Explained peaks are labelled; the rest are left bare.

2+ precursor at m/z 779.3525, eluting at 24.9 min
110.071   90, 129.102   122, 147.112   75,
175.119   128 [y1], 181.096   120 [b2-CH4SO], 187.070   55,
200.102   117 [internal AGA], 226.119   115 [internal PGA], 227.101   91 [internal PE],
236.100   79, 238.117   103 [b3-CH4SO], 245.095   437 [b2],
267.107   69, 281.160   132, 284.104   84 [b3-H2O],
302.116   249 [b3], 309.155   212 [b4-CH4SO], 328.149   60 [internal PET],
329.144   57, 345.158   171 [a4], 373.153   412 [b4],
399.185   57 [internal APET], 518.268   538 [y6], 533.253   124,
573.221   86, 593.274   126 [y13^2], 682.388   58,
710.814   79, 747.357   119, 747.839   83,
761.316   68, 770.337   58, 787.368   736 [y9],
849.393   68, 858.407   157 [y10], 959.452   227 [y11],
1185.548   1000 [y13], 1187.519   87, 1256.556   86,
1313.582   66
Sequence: M[+15.9949]PGAPETAPGDGAGASR [confident, 99%]
Mods: oxidation on M1
Chemical formula: C62H100N20O25S
Calculated mass: 1556.6889 Da
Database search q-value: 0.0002
Protein: Rho-associated protein kinase 2 (ROCK2, O75116)
Measured neutral mass: 1556.690 Da

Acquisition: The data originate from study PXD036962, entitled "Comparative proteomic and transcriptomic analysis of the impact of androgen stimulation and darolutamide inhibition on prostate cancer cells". Origin (species): Homo sapiens. The sample: strain: VCaP; material: prostate cancer cell line. The protease used was trypsin. MS instrument: Q Exactive Plus | fragmentation: HCD.